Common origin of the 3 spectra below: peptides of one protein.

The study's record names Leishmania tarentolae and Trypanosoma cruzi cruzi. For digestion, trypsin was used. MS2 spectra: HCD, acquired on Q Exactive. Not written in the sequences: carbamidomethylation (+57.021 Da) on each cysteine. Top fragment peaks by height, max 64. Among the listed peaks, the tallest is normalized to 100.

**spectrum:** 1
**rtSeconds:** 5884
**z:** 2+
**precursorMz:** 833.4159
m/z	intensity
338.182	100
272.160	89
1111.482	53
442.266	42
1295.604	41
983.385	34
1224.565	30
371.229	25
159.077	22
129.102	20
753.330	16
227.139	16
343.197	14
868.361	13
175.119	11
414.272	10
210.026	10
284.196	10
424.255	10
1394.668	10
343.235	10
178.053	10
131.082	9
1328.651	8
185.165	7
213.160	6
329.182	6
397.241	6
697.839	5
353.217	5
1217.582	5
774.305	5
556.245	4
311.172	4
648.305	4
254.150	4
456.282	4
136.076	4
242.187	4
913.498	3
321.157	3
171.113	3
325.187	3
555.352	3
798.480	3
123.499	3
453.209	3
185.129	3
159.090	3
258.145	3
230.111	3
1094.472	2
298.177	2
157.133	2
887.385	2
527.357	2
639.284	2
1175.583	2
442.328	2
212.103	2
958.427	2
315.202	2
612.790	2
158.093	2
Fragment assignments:
175.119 y1
338.182 y2
453.209 y3
639.284 y4
753.330 y5
868.361 y6
983.385 y7
1111.482 y8
556.245 y8++
1224.565 y9
612.790 y9++
1295.604 y10
648.305 y10++
1394.668 y11
697.839 y11++
159.077 b2
272.160 b3
371.229 b4
442.266 b5
555.352 b6
798.480 b8
913.498 b9
1328.651 b12
158.093 y1-NH3
321.157 y2-NH3
254.150 b3-H2O
353.217 b4-H2O
424.255 b5-H2O
131.082 a2
343.235 a4
414.272 a5
527.357 a6
157.133 int. AL-CO
171.113 int. VA
185.129 int. AL
185.165 int. LV-CO
213.160 int. LV
242.187 int. IK
284.196 int. ALV
136.076 immonium Y
159.090 immonium W
Suggested sequence: SALVAIKDDNWDYR (prob. 99%)

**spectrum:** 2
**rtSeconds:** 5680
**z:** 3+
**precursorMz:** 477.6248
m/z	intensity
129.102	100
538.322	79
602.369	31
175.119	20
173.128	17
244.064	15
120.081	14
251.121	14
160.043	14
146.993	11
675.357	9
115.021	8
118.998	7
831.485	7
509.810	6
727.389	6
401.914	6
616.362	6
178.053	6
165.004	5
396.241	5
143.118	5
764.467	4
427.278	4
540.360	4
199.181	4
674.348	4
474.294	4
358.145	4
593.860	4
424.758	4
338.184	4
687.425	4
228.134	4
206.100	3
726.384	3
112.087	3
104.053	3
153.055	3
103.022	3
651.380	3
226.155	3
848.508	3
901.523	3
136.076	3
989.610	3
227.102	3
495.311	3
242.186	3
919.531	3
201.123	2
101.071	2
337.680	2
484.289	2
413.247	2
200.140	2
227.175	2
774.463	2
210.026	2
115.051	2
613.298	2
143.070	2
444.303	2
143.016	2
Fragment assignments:
175.119 y1
444.303 y3
848.508 y7
424.758 y7++
474.294 y8++
509.810 y9++
538.322 y10++
602.369 y11++
401.914 y11+++
687.425 y13++
115.051 b2
228.134 b3
413.247 b5
484.289 b6
427.278 y3-NH3
540.360 y4-NH3
774.463 y6-NH3
831.485 y7-NH3
593.860 y11-NH3++
200.140 a3
112.087 immonium R-NH3
120.081 immonium F
Suggested sequence: GGIKGAVGSFLLRR (prob. 99%)

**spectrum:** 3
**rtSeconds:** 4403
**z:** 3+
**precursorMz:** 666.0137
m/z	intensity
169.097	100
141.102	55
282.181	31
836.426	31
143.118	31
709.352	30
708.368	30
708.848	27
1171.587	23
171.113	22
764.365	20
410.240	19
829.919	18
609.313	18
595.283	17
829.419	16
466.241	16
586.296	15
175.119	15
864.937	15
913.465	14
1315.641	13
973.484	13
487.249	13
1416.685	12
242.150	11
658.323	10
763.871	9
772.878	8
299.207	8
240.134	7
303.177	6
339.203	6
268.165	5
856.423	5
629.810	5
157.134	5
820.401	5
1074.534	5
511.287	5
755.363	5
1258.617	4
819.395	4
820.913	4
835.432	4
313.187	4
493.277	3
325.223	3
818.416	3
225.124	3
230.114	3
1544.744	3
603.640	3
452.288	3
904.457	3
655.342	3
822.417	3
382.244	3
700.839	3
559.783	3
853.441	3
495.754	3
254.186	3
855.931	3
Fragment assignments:
175.119 y1
303.177 y2
466.241 y3
595.283 y4
708.368 y5
836.426 y6
973.484 y7
487.249 y7++
1074.534 y8
1171.587 y9
586.296 y9++
1258.617 y10
629.810 y10++
1315.641 y11
658.323 y11++
1416.685 y12
708.848 y12++
1544.744 y13
772.878 y13++
829.419 y14++
864.937 y15++
913.465 y16++
609.313 y16+++
171.113 b2
268.165 b3
339.203 b4
452.288 b5
818.416 y6-H2O
819.395 y6-NH3
763.871 y13-H2O++
764.365 y13-NH3++
820.913 y14-NH3++
855.931 y15-H2O++
856.423 y15-NH3++
904.457 y16-H2O++
143.118 a2
141.102 int. AP-CO
169.097 int. AP
230.114 int. QT
240.134 int. APA
242.150 int. LQ
282.181 int. PAL
313.187 int. ALQ
410.240 int. PALQ
511.287 int. PALQT
709.352 y12++ isotope
829.919 y14++ isotope
Suggested sequence: VAPALQTGSPTHQLEYQR (prob. 99%)

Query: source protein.
LIM zinc-binding domain-containing protein (LtaPh_1911800, A0A640KE94, Leishmania tarentolae).

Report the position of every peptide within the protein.
GGIKGAVGSFLLRR (2-15), VAPALQTGSPTHQLEYQR (50-67), SALVAIKDDNWDYR (137-150).

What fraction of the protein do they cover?
A total of 46 of 168 residues (27%).